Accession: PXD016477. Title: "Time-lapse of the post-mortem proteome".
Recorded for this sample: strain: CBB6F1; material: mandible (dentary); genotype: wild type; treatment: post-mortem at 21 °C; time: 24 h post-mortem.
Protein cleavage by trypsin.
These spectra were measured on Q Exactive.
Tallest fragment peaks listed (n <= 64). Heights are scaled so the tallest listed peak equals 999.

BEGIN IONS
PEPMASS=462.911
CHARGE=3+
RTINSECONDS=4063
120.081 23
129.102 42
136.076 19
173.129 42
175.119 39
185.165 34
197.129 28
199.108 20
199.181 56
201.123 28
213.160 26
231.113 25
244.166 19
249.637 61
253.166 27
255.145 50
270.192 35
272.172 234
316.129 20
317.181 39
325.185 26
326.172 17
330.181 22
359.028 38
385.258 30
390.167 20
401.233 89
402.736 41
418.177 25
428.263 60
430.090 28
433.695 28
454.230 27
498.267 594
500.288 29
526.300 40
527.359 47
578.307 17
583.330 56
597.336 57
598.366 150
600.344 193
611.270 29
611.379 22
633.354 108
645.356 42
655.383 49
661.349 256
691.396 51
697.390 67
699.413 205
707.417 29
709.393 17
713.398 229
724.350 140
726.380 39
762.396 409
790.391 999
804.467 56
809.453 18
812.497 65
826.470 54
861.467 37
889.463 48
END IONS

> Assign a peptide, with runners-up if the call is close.
1. LRMPYEVPEPR, 99%

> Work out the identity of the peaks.
175.119 -> y_1 +R | 272.172 -> y_2 +P | 498.267 -> y_4 +PE | 249.637 -> y_4++ | 597.336 -> y_5 +V | 726.380 -> y_6 +E | 270.192 -> b_2 +LR | 401.233 -> b_3 +M | 201.123 -> b_3++ | 661.349 -> b_5 +PY | 790.391 -> b_6 +E | 889.463 -> b_7 +V | 255.145 -> y_2-NH3 | 253.166 -> b_2-NH3 | 633.354 -> a_5 | 762.396 -> a_6 | 861.467 -> a_7 | 197.129 -> internal VP | 326.172 -> internal EVP | 390.167 -> internal PYE | 136.076 -> Imm-Y

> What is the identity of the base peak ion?
The ion observed at m/z 790.391 is b_6. It represents the first 6 residues (LRMPYE), charge 1+.

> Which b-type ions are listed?
b2, b3, b5, b6 and b7.

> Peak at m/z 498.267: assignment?
Peak at m/z 498.267, assigned y_4: the last 4 residues (PEPR), charge 1+.

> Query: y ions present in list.
y1, y2, y4, y5 and y6.